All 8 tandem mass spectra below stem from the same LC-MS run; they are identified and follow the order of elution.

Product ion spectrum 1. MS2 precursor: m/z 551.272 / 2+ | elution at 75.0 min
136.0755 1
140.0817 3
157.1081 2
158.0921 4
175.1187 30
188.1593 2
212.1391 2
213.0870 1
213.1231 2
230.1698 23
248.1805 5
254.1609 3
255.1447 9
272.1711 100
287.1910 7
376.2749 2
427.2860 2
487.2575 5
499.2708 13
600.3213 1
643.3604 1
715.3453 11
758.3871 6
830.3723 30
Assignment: [+229.1629]-GPDTDDPR
Probability correct: 0.99
Measured neutral mass: 1100.529 Da
Stretches of unproven order: P2-D3
Peak labels:
136.0755 1 ?
140.0817 3 ?
157.1081 2 y1-H2O+
158.0921 4 y1-NH3+
175.1187 30 y1+
188.1593 2 ?
212.1391 2 ?
213.0870 1 internal PD
213.1231 2 ?
230.1698 23 tag ion
248.1805 5 ?
254.1609 3 y2-H2O+
255.1447 9 y2-NH3+
272.1711 100 y2+
287.1910 7 b1+
376.2749 2 ?
427.2860 2 ?
487.2575 5 ?
499.2708 13 b3+
600.3213 1 b4+
643.3604 1 ?
715.3453 11 b5+
758.3871 6 ?
830.3723 30 b6+

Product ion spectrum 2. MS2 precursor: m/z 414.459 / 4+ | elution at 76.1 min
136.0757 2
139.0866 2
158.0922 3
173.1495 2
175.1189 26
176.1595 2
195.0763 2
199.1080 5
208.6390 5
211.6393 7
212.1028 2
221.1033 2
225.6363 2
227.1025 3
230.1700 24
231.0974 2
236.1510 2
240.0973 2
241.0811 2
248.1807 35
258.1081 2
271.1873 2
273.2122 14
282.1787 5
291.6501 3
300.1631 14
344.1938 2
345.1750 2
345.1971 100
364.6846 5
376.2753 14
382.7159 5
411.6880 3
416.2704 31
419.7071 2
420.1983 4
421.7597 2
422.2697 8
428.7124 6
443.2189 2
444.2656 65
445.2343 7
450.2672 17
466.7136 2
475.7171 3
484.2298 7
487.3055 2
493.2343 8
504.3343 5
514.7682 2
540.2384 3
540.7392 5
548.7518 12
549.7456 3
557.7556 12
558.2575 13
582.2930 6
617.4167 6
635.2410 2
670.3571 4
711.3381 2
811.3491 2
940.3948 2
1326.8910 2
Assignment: [+229.1629]-DVPEEQEHMRR
Probability correct: 0.99
Measured neutral mass: 1653.807 Da
Stretches of unproven order: H8-R10
Peak labels:
136.0757 2 ?
139.0866 2 ?
158.0922 3 y1-NH3+
173.1495 2 ?
175.1189 26 y1+
176.1595 2 ?
195.0763 2 ?
199.1080 5 internal PE-CO
208.6390 5 ?
211.6393 7 ?
212.1028 2 ?
221.1033 2 ?
225.6363 2 ?
227.1025 3 internal PE
230.1700 24 tag ion
231.0974 2 ?
236.1510 2 ?
240.0973 2 internal EQ-H2O
241.0811 2 ?
248.1807 35 ?
258.1081 2 internal EQ
271.1873 2 ?
273.2122 14 ?
282.1787 5 ?
291.6501 3 y4-NH3++
300.1631 14 y4++
344.1938 2 ?
345.1750 2 ?
345.1971 100 b1+
364.6846 5 y5++
376.2753 14 ?
382.7159 5 ?
411.6880 3 ?
416.2704 31 a2+
419.7071 2 y6-H2O++
420.1983 4 y6-NH3++
421.7597 2 ?
422.2697 8 ?
428.7124 6 y6++
443.2189 2 ?
444.2656 65 b2+
445.2343 7 y3-NH3+
450.2672 17 ?
466.7136 2 ?
475.7171 3 ?
484.2298 7 y7-H2O++
487.3055 2 ?
493.2343 8 y7++
504.3343 5 ?
514.7682 2 ?
540.2384 3 ?
540.7392 5 ?
548.7518 12 y8-H2O++
549.7456 3 ?
557.7556 12 y8++
558.2575 13 y8++ isotope
582.2930 6 y4-NH3+
617.4167 6 ?
635.2410 2 ?
670.3571 4 b4+
711.3381 2 y5-NH3+
811.3491 2 ?
940.3948 2 ?
1326.8910 2 ?

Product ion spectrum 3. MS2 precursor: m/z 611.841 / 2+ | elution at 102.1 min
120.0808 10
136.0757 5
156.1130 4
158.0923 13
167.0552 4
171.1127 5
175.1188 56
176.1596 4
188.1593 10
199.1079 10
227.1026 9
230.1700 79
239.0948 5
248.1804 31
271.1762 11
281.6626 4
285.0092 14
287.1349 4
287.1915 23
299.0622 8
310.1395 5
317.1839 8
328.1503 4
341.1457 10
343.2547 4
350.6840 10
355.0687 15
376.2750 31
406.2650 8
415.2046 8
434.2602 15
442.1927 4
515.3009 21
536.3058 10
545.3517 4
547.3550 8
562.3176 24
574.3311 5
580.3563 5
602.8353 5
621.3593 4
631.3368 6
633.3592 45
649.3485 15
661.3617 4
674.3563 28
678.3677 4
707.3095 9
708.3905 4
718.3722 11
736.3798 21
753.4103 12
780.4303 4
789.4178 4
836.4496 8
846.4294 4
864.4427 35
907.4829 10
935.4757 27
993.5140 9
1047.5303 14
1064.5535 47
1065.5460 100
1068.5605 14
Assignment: [+229.1629]-GFQSSQALR
Probability correct: 0.99
Measured neutral mass: 1221.667 Da
Stretches of unproven order: none
Peak labels:
120.0808 10 imm. F
136.0757 5 ?
156.1130 4 ?
158.0923 13 y1-NH3+
167.0552 4 ?
171.1127 5 ?
175.1188 56 y1+
176.1596 4 ?
188.1593 10 ?
199.1079 10 ?
227.1026 9 ?
230.1700 79 tag ion
239.0948 5 ?
248.1804 31 ?
271.1762 11 y2-NH3+
281.6626 4 ?
285.0092 14 ?
287.1349 4 internal SQA
287.1915 23 b1+
299.0622 8 ?
310.1395 5 ?
317.1839 8 ?
328.1503 4 ?
341.1457 10 ?
343.2547 4 ?
350.6840 10 ?
355.0687 15 ?
376.2750 31 ?
406.2650 8 a2+
415.2046 8 ?
434.2602 15 b2+
442.1927 4 ?
515.3009 21 ?
536.3058 10 ?
545.3517 4 ?
547.3550 8 ?
562.3176 24 b3+
574.3311 5 y5+
580.3563 5 ?
602.8353 5 precursor-H2O++
621.3593 4 a4+
631.3368 6 b4-H2O+
633.3592 45 ?
649.3485 15 b4+
661.3617 4 y6+
674.3563 28 ?
678.3677 4 ?
707.3095 9 ?
708.3905 4 a5+
718.3722 11 b5-H2O+
736.3798 21 b5+
753.4103 12 ?
780.4303 4 ?
789.4178 4 y7+
836.4496 8 a6+
846.4294 4 b6-H2O+
864.4427 35 b6+
907.4829 10 a7+
935.4757 27 b7+
993.5140 9 ?
1047.5303 14 ?
1064.5535 47 ?
1065.5460 100 ?
1068.5605 14 ?

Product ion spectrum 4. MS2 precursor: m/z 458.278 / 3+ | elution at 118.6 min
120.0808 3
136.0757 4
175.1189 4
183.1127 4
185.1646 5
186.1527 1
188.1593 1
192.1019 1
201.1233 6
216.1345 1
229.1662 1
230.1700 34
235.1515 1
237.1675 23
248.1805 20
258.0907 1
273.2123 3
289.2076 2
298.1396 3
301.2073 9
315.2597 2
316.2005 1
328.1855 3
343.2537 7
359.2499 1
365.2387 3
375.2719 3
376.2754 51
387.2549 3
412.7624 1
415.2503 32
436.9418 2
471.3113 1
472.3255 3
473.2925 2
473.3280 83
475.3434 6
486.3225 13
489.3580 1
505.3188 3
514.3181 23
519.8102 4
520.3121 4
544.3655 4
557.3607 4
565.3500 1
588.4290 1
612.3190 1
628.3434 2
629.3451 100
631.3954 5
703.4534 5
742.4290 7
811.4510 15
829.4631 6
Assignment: [+229.1629]-ANVDISAPK[+229.1629]
Probability correct: 0.99
Measured neutral mass: 1371.812 Da
Stretches of unproven order: none
Peak labels:
120.0808 3 ?
136.0757 4 ?
175.1189 4 ?
183.1127 4 internal IS-H2O
185.1646 5 ?
186.1527 1 ?
188.1593 1 ?
192.1019 1 ?
201.1233 6 internal IS
216.1345 1 ?
229.1662 1 ?
230.1700 34 tag ion
235.1515 1 ?
237.1675 23 y2++
248.1805 20 ?
258.0907 1 ?
273.2123 3 a1+
289.2076 2 ?
298.1396 3 ?
301.2073 9 b1+
315.2597 2 ?
316.2005 1 y4++
328.1855 3 internal VDI
343.2537 7 ?
359.2499 1 y1-NH3+
365.2387 3 ?
375.2719 3 ?
376.2754 51 y1+
387.2549 3 a2+
412.7624 1 ?
415.2503 32 b2+
436.9418 2 ?
471.3113 1 ?
472.3255 3 ?
473.2925 2 ?
473.3280 83 y2+
475.3434 6 ?
486.3225 13 a3+
489.3580 1 ?
505.3188 3 ?
514.3181 23 b3+
519.8102 4 ?
520.3121 4 ?
544.3655 4 y3+
557.3607 4 ?
565.3500 1 ?
588.4290 1 ?
612.3190 1 b4-NH3+
628.3434 2 ?
629.3451 100 b4+
631.3954 5 y4+
703.4534 5 ?
742.4290 7 b5+
811.4510 15 b6-H2O+
829.4631 6 b6+

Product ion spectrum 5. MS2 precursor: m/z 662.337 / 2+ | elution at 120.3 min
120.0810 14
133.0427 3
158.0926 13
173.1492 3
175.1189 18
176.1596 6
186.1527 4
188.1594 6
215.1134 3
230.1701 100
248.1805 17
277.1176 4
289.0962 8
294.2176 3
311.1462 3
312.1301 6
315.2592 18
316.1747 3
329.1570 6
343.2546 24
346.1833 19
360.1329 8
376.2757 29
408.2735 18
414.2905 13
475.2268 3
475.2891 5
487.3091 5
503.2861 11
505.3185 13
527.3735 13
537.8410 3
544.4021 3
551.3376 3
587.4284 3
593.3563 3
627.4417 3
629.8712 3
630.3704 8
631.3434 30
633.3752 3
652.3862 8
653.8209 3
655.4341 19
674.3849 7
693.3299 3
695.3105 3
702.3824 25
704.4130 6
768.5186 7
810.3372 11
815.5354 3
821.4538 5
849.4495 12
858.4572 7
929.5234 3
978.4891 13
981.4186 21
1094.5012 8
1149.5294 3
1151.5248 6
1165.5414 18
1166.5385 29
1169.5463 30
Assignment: [+229.1629]-LC[+57.0215]QAFENGR
Probability correct: 0.99
Measured neutral mass: 1322.659 Da
Stretches of unproven order: N7-G8
Peak labels:
120.0810 14 imm. F
133.0427 3 imm. C(cam)
158.0926 13 y1-NH3+
173.1492 3 ?
175.1189 18 y1+
176.1596 6 ?
186.1527 4 ?
188.1594 6 ?
215.1134 3 y2-NH3+
230.1701 100 tag ion
248.1805 17 ?
277.1176 4 ?
289.0962 8 ?
294.2176 3 ?
311.1462 3 ?
312.1301 6 ?
315.2592 18 a1+
316.1747 3 ?
329.1570 6 y3-NH3+
343.2546 24 b1+
346.1833 19 y3+
360.1329 8 internal C[+57.0215]QA
376.2757 29 ?
408.2735 18 ?
414.2905 13 ?
475.2268 3 y4+
475.2891 5 a2+
487.3091 5 ?
503.2861 11 b2+
505.3185 13 ?
527.3735 13 ?
537.8410 3 ?
544.4021 3 ?
551.3376 3 ?
587.4284 3 ?
593.3563 3 ?
627.4417 3 ?
629.8712 3 ?
630.3704 8 ?
631.3434 30 b3+
633.3752 3 ?
652.3862 8 ?
653.8209 3 precursor-NH3++
655.4341 19 ?
674.3849 7 a4+
693.3299 3 y6+
695.3105 3 ?
702.3824 25 b4+
704.4130 6 ?
768.5186 7 ?
810.3372 11 ?
815.5354 3 ?
821.4538 5 a5+
849.4495 12 b5+
858.4572 7 ?
929.5234 3 ?
978.4891 13 b6+
981.4186 21 y8+
1094.5012 8 ?
1149.5294 3 ?
1151.5248 6 ?
1165.5414 18 ?
1166.5385 29 ?
1169.5463 30 ?

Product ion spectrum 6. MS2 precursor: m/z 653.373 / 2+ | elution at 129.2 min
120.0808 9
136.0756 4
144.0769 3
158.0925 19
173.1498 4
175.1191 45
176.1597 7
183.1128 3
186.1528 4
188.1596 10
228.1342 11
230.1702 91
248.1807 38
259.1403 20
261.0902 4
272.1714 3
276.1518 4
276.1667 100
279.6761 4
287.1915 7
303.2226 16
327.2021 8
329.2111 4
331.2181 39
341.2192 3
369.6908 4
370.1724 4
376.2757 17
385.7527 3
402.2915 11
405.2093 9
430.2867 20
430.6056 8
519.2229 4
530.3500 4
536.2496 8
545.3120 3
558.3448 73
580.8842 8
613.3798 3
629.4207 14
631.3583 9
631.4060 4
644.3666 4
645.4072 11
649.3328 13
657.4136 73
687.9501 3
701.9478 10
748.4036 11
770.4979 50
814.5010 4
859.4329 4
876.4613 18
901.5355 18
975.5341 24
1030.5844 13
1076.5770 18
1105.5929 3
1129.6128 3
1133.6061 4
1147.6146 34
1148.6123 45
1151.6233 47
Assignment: [+229.1629]-TVQVIMETR
Probability correct: 0.99
Measured neutral mass: 1304.731 Da
Stretches of unproven order: none
Peak labels:
120.0808 9 ?
136.0756 4 ?
144.0769 3 ?
158.0925 19 y1-NH3+
173.1498 4 ?
175.1191 45 y1+
176.1597 7 ?
183.1128 3 ?
186.1528 4 ?
188.1596 10 ?
228.1342 11 internal VQ
230.1702 91 tag ion
248.1807 38 ?
259.1403 20 y2-NH3+
261.0902 4 internal ME
272.1714 3 ?
276.1518 4 ?
276.1667 100 y2+
279.6761 4 ?
287.1915 7 ?
303.2226 16 a1+
327.2021 8 internal VQV
329.2111 4 ?
331.2181 39 b1+
341.2192 3 internal QVI
369.6908 4 ?
370.1724 4 ?
376.2757 17 ?
385.7527 3 ?
402.2915 11 a2+
405.2093 9 y3+
430.2867 20 b2+
430.6056 8 ?
519.2229 4 y4-NH3+
530.3500 4 a3+
536.2496 8 y4+
545.3120 3 ?
558.3448 73 b3+
580.8842 8 ?
613.3798 3 ?
629.4207 14 a4+
631.3583 9 ?
631.4060 4 ?
644.3666 4 precursor-H2O++
645.4072 11 ?
649.3328 13 y5+
657.4136 73 b4+
687.9501 3 ?
701.9478 10 ?
748.4036 11 y6+
770.4979 50 b5+
814.5010 4 ?
859.4329 4 y7-NH3+
876.4613 18 y7+
901.5355 18 b6+
975.5341 24 y8+
1030.5844 13 b7+
1076.5770 18 ?
1105.5929 3 ?
1129.6128 3 ?
1133.6061 4 ?
1147.6146 34 ?
1148.6123 45 ?
1151.6233 47 ?

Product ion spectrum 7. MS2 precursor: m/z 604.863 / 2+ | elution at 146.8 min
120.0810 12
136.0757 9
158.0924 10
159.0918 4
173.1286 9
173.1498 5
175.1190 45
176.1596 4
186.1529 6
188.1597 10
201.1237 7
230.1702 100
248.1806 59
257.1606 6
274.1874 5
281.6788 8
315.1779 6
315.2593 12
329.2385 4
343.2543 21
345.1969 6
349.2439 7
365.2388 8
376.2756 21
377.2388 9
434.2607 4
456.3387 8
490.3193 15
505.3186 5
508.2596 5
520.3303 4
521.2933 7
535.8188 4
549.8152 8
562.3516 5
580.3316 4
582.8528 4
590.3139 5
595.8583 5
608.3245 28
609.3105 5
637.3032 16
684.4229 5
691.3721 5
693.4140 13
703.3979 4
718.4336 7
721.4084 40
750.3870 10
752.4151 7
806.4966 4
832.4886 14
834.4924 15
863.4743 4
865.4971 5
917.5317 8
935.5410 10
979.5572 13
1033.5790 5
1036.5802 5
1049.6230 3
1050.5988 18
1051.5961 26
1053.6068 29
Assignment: [+229.1629]-FGSSLITVR
Probability correct: 0.99
Measured neutral mass: 1207.711 Da
Stretches of unproven order: none
Peak labels:
120.0810 12 imm. F
136.0757 9 ?
158.0924 10 y1-NH3+
159.0918 4 ?
173.1286 9 ?
173.1498 5 ?
175.1190 45 y1+
176.1596 4 ?
186.1529 6 ?
188.1597 10 ?
201.1237 7 ?
230.1702 100 tag ion
248.1806 59 ?
257.1606 6 y2-NH3+
274.1874 5 y2+
281.6788 8 ?
315.1779 6 ?
315.2593 12 ?
329.2385 4 ?
343.2543 21 ?
345.1969 6 ?
349.2439 7 a1+
365.2388 8 ?
376.2756 21 ?
377.2388 9 b1+
434.2607 4 b2+
456.3387 8 ?
490.3193 15 ?
505.3186 5 ?
508.2596 5 ?
520.3303 4 ?
521.2933 7 b3+
535.8188 4 ?
549.8152 8 ?
562.3516 5 ?
580.3316 4 a4+
582.8528 4 ?
590.3139 5 b4-H2O+
595.8583 5 precursor-H2O++
608.3245 28 b4+
609.3105 5 ?
637.3032 16 ?
684.4229 5 ?
691.3721 5 ?
693.4140 13 a5+
703.3979 4 b5-H2O+
718.4336 7 ?
721.4084 40 b5+
750.3870 10 ?
752.4151 7 ?
806.4966 4 a6+
832.4886 14 y8+
834.4924 15 b6+
863.4743 4 ?
865.4971 5 ?
917.5317 8 b7-H2O+
935.5410 10 b7+
979.5572 13 ?
1033.5790 5 ?
1036.5802 5 ?
1049.6230 3 ?
1050.5988 18 ?
1051.5961 26 ?
1053.6068 29 ?

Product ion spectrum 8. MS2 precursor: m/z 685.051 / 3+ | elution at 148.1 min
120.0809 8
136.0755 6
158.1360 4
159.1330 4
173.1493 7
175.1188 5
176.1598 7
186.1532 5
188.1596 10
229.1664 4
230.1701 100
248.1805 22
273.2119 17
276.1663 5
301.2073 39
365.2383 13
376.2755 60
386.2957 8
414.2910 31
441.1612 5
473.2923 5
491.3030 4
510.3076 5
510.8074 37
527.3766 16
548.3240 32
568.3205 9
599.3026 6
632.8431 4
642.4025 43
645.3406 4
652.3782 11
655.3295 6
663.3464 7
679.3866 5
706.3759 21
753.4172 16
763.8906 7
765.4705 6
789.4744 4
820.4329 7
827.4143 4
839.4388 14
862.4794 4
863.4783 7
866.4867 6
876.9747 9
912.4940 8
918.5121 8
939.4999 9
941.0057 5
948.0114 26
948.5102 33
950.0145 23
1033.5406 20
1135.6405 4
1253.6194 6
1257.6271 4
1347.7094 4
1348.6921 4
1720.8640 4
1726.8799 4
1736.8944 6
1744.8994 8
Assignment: [+229.1629]-ALLDFEDK[+229.1629]DGDK[+229.1629]
Probability correct: 0.99
Measured neutral mass: 2052.131 Da
Stretches of unproven order: none
Peak labels:
120.0809 8 imm. F
136.0755 6 ?
158.1360 4 ?
159.1330 4 ?
173.1493 7 ?
175.1188 5 ?
176.1598 7 ?
186.1532 5 ?
188.1596 10 ?
229.1664 4 ?
230.1701 100 tag ion
248.1805 22 ?
273.2119 17 a1+
276.1663 5 ?
301.2073 39 b1+
365.2383 13 ?
376.2755 60 y1+
386.2957 8 a2+
414.2910 31 b2+
441.1612 5 ?
473.2923 5 y2-H2O+
491.3030 4 y2+
510.3076 5 ?
510.8074 37 y5++
527.3766 16 b3+
548.3240 32 y3+
568.3205 9 y6++
599.3026 6 ?
632.8431 4 y7++
642.4025 43 b4+
645.3406 4 y4-H2O+
652.3782 11 ?
655.3295 6 ?
663.3464 7 y4+
679.3866 5 ?
706.3759 21 y8++
753.4172 16 b9++
763.8906 7 y9++
765.4705 6 ?
789.4744 4 b5+
820.4329 7 y10++
827.4143 4 ?
839.4388 14 b11++
862.4794 4 ?
863.4783 7 ?
866.4867 6 ?
876.9747 9 y11++
912.4940 8 ?
918.5121 8 b6+
939.4999 9 ?
941.0057 5 ?
948.0114 26 ?
948.5102 33 ?
950.0145 23 ?
1033.5406 20 b7+
1135.6405 4 y6+
1253.6194 6 ?
1257.6271 4 ?
1347.7094 4 ?
1348.6921 4 ?
1720.8640 4 ?
1726.8799 4 ?
1736.8944 6 ?
1744.8994 8 ?

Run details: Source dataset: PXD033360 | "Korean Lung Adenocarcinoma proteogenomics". The sample derives from Homo sapiens. Experimental condition: material: lung tissue; clinical group: never-smoker lung adenocarcinoma without EGFR or ALK alteration; extract: tryptic peptides, high-pH reversed-phase fraction, global proteome; fraction: 21. Digestion was done with trypsin. The measurements used Q Exactive as the mass spectrometer and HCD for fragmentation.